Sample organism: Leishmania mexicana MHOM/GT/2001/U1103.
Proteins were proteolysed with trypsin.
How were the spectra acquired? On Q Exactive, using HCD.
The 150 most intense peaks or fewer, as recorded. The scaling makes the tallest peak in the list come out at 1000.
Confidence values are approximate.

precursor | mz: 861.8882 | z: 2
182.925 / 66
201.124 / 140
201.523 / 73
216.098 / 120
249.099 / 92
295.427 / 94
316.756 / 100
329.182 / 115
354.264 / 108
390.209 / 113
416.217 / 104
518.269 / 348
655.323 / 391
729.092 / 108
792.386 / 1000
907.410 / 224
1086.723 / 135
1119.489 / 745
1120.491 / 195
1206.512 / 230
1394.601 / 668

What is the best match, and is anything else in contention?
SLQSTSPDDHHQQSR
Certainty: 0.90

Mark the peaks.
390.209	y3
518.269	y4
655.323	y5
792.386	y6
907.410	y7
1119.489	y9
1206.512	y10
1394.601	y12
201.124	b2
329.182	b3
416.217	b4
216.098	internal QS
1120.491	y9 M+1

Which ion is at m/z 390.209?
The ion at m/z 390.209 is y3, corresponding to the last 3 residues (QSR), charge 1+.